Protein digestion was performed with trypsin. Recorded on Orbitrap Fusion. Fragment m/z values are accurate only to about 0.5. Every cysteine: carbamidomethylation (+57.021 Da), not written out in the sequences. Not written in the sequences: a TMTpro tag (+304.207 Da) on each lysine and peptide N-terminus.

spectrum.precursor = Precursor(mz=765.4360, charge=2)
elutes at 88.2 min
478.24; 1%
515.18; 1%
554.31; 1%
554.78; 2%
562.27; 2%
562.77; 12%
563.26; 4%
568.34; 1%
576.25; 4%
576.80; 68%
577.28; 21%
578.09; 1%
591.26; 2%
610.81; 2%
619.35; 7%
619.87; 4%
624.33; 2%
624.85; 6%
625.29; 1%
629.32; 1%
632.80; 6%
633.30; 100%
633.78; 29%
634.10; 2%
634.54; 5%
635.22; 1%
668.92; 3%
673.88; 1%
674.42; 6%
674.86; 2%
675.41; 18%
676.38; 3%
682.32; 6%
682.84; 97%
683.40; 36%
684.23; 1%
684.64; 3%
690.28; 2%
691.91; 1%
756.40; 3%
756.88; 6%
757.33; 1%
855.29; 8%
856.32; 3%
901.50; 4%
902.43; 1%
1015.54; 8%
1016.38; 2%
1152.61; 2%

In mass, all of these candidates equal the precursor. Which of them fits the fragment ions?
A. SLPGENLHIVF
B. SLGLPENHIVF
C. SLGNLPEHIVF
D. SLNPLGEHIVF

B.

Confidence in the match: 99%
Identified fragments: {"855.29": "y7+", "675.41": "b4+", "901.50": "b6+", "1015.54": "b7+", "1152.61": "b8+", "576.80": "b8++", "633.30": "b9++", "682.84": "b10++", "756.40": "parent-H2O++", "676.38": "b4+ M+1", "856.32": "y7+ M+1", "902.43": "b6+ M+1", "1016.38": "b7+ M+1"}